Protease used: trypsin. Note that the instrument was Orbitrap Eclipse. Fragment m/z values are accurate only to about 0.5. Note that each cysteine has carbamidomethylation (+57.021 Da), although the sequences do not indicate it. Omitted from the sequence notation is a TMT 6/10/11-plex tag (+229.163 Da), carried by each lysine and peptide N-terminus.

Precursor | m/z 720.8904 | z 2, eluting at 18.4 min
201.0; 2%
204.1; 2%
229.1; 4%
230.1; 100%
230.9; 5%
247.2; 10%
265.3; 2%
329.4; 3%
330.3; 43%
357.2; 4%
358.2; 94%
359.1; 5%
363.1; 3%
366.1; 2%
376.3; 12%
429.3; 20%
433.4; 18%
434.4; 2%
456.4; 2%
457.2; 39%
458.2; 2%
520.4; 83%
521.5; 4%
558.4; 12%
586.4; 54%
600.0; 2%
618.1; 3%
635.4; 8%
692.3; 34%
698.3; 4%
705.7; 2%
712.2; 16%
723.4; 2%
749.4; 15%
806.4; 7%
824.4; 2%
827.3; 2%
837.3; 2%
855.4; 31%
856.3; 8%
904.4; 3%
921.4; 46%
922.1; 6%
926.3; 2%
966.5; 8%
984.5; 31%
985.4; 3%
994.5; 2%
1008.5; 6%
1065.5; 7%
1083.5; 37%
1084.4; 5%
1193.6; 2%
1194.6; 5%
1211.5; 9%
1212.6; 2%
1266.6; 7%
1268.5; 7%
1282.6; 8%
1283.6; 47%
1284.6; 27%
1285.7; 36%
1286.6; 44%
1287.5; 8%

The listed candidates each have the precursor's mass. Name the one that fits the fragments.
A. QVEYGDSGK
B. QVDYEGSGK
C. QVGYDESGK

Selected: A, QVEYGDSGK. The b and y ions that match come to 16 for A, 10 for B and 10 for C.

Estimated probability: 99%
Identified fragments:
- y1 +K, 376.3
- y2 +G, 433.4
- y3 +S, 520.4
- y4 +D, 635.4
- y5 +G, 692.3
- y6 +Y, 855.4
- y7 +E, 984.5
- y8 +V, 1083.5
- b1 +Q, 358.2
- b2 +V, 457.2
- b3 +E, 586.4
- b4 +Y, 749.4
- b5 +G, 806.4
- b6 +D, 921.4
- b7 +S, 1008.5
- b8 +G, 1065.5
- y6-H2O, 837.3
- y7-H2O, 966.5
- b6-NH3, 904.4
- a1, 330.3
- a2, 429.3
- a3, 558.4
- precursor-H2O++, 712.2
- b1 M+1, 359.1
- y2 M+1, 434.4
- b2 M+1, 458.2
- y3 M+1, 521.5
- y6 M+1, 856.3
- y7 M+1, 985.4
- y8 M+1, 1084.4